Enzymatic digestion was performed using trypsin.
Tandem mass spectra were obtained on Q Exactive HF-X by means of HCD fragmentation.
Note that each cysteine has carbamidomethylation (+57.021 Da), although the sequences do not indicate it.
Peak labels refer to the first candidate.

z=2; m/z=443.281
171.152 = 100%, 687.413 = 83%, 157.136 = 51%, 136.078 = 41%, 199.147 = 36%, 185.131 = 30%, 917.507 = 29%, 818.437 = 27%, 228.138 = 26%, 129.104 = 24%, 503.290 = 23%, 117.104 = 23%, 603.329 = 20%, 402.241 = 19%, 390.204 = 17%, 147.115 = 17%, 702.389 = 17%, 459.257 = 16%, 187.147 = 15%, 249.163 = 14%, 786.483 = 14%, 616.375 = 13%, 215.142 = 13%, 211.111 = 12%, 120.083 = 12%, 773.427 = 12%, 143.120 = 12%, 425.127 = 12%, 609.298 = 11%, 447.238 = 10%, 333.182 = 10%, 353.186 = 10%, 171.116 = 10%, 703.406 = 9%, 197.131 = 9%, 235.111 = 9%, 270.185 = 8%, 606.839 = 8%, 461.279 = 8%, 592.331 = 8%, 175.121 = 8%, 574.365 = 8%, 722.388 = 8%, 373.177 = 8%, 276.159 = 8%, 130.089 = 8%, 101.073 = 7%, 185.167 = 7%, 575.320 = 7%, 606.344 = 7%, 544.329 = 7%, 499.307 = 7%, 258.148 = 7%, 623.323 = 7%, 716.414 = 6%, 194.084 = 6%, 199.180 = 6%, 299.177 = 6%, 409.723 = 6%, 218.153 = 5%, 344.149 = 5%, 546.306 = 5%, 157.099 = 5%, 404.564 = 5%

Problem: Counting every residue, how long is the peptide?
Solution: Length: 8 residues.

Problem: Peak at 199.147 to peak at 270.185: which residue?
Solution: Subtraction gives 71.038, which matches the residue mass of alanine (A) (71.037).

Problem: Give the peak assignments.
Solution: 147.12 [y1 +K], 276.16 [y2 +E], 390.20 [y3 +N], 503.29 [y4 +L], 616.38 [y5 +I], 687.41 [y6 +A], 786.48 [y7 +V], 199.15 [b2 +VV], 270.19 [b3 +A], 129.10 [y1-H2O], 130.09 [y1-NH3], 258.15 [y2-H2O], 373.18 [y3-NH3], 171.15 [a2]

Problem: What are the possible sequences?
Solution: VVAILNEK
Posterior probability: 99%
Apparently also in the isolation window: VQAIVDELKGEK (3+, m/z 443.59): 228.14 [b2], 299.18 [b3], 333.18 [y3], 461.28 [y4], 574.37 [y5], 703.41 [y6], 818.44 [y7], 917.51 [y8]